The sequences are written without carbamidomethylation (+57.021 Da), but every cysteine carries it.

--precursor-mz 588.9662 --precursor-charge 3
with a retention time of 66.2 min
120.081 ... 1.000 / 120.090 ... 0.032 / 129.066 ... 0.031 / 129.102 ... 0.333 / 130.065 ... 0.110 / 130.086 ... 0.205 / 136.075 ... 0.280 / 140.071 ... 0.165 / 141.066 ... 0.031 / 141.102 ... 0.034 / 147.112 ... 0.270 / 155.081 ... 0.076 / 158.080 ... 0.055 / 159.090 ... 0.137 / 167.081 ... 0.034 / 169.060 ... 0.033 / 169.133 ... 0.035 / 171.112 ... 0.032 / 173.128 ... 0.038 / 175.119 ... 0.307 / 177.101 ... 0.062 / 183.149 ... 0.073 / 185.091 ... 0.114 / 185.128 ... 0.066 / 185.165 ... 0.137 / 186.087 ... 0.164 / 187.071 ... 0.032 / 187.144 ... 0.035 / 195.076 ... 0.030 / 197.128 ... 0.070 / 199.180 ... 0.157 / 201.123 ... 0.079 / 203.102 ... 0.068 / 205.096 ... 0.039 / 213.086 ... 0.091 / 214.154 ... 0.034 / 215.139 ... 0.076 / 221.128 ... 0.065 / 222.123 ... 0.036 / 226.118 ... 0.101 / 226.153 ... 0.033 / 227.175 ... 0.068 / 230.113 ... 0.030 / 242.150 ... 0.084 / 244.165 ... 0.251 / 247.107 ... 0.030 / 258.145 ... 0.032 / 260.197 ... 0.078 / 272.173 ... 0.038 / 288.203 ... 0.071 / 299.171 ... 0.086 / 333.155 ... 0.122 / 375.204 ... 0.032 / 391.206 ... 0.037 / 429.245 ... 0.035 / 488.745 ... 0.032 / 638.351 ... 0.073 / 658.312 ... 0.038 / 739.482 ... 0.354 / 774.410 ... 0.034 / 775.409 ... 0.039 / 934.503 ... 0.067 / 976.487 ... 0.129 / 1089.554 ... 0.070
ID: ETFGQLISNHSQYLK (probable, 90%)
Modifications: none
Calculated monoisotopic mass: 1763.8842 Da
Intensity explained: 43%
Bonds covered: 5 of 14
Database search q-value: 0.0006
Taxon: Mus musculus
Observed mass: 1763.877 Da
Order taken from the database: E1-I7, S8-N9, S11-Y13
Annotation: y1 = 147.11, y2 = 260.20, y5 = 638.35, y6 = 775.41, y8 = 976.49, y8++ = 488.75, y1-H2O = 129.10, y1-NH3 = 130.09, b2-H2O = 213.09, b6-H2O = 658.31, a2 = 203.10, internal GQL = 299.17, internal FGQ = 333.16, F immonium = 120.08, Y immonium = 136.08

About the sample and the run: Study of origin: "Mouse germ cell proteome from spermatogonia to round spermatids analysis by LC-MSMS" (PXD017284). The analysed material came from Mus musculus. Sample conditions: material: male germ cells; fraction: fraction 4. Proteolysis: trypsin. The mass spectrometer used was Q Exactive HF, with HCD as the fragmentation method.